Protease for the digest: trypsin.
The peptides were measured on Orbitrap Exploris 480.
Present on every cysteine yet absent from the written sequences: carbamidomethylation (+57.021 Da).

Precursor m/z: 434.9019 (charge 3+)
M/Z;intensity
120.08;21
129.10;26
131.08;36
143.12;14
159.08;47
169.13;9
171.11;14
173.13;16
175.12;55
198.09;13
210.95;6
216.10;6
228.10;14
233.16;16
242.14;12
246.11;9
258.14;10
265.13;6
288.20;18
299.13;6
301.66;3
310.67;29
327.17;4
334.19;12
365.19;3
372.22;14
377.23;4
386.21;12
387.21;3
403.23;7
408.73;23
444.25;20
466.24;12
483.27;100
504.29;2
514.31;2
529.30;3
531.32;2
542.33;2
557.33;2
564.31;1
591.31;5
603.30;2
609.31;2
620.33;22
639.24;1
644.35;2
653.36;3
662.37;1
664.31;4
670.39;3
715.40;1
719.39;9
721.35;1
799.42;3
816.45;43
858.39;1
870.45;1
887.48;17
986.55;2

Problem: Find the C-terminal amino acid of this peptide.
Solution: Arginine, i.e. R.

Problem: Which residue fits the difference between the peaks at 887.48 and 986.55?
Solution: The spacing of 99.07 matches valine (V), whose residue mass is 99.07.

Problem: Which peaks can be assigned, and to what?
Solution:
  175.12 y(1)
  386.21 y(3)
  483.27 y(4)
  242.14 y(4)(2+)
  620.33 y(5)
  310.67 y(5)(2+)
  719.39 y(6)
  816.45 y(7)
  408.73 y(7)(2+)
  887.48 y(8)
  444.25 y(8)(2+)
  986.55 y(9)
  529.30 y(10)(2+)
  159.08 b(2)
  246.11 b(3)
  466.24 y(4)-NH3
  603.30 y(5)-NH3
  799.42 y(7)-NH3
  870.45 y(8)-NH3
  228.10 b(3)-H2O
  299.13 b(4)-H2O
  131.08 a(2)
  143.12 int(AV-CO)
  171.11 int(AV)
  198.09 int(GSA-H2O)
  216.10 int(GSA)
  258.14 int(SAV)
  334.19 int(PVH)

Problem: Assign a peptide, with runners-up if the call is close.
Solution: TGSAVAPVHPPNR
Probability: 0.99
Looks chimeric with: NHEEEMKDLR (3+), giving y(2) 288.20, y(3) 403.23, y(4) 531.32, b(5) 639.24, y(5) 662.37